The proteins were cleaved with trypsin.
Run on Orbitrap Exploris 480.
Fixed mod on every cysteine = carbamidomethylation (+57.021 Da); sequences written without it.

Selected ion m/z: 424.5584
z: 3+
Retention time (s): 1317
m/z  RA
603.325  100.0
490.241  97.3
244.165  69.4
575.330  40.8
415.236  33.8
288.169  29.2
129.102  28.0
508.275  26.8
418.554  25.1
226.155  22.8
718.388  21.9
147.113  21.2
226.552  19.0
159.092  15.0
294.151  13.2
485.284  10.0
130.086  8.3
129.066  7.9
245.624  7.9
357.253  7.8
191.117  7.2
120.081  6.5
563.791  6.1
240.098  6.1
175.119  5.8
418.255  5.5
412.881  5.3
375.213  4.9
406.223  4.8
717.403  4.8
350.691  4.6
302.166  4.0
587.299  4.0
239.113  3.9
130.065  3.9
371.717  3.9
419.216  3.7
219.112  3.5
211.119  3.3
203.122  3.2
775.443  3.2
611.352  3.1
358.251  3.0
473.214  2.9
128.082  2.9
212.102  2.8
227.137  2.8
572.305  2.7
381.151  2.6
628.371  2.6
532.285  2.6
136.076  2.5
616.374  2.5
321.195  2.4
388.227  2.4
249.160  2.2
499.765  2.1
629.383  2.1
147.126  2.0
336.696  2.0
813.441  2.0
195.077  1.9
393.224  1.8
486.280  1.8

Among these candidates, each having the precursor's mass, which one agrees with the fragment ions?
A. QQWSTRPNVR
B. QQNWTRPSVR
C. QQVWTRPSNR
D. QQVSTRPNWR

Best fit: A
Count of matched b and y ions: 8 for A, 3 for B, 3 for C and 4 for D.

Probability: 0.99
Peak annotations:
imm. W 159.092
y1 175.119
b2-H2O 239.113
b2-NH3 240.098
y5²⁺ 321.195
y6²⁺ 371.717
y3 388.227
y7-H2O²⁺ 406.223
y7²⁺ 415.236
precursor-H2O³⁺ 418.554
y4 485.284
y8-NH3²⁺ 499.765
y8²⁺ 508.275
y9-NH3²⁺ 563.791
y9²⁺ 572.305